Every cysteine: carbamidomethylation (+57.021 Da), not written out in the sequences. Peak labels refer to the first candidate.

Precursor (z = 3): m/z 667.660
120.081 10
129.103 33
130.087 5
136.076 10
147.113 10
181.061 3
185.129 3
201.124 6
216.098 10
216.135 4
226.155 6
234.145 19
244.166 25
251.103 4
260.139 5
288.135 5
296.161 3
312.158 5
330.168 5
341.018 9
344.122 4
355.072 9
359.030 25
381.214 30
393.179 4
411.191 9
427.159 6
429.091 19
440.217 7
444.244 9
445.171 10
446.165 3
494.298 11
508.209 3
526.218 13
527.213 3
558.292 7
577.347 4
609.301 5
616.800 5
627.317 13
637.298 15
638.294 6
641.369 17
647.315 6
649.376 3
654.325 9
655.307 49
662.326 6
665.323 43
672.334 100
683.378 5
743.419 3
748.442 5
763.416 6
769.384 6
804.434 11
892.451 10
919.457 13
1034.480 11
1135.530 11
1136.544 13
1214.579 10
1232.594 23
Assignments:
| m/z | ion |
|---|---|
| 147.113 | y1 +K |
| 234.145 | y2 +S |
| 381.214 | y3 +F |
| 494.298 | y4 +I |
| 641.369 | y5 +F |
| 804.434 | y6 +Y |
| 919.457 | y7 +D |
| 1034.480 | y8 +D |
| 1135.530 | y9 +T |
| 1232.594 | y10 +P |
| 616.800 | y10^2+ |
| 665.323 | y11^2+ +P |
| 444.244 | b4 |
| 558.292 | b6 +GG |
| 672.334 | b7 +N |
| 769.384 | b8 +P |
| 129.103 | y1-18 |
| 130.087 | y1-17 |
| 216.135 | y2-18 |
| 1214.579 | y10-18 |
| 654.325 | b7-18 |
| 655.307 | b7-17 |
| 201.124 | VT internal |
| 296.161 | PPT internal |
| 344.122 | N[+0.9840]GGN internal |
| 411.191 | PPTD internal |
| 526.218 | PPTDD internal |
| 120.081 | immonium F |
| 136.076 | immonium Y |
Hits:
  KVTN[+0.9840]GGNPPTDDYFIFSK	secure, 99%
Monoisotopic mass: 1999.9527 Da; Explained intensity: 65%; Bonds covered: 13 of 17; Species: Homo sapiens; Measured neutral mass: 1999.958 Da; Order not fixed by the main ion series: K1-N4

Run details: Source organism: Homo sapiens. How were the ions fragmented? By HCD.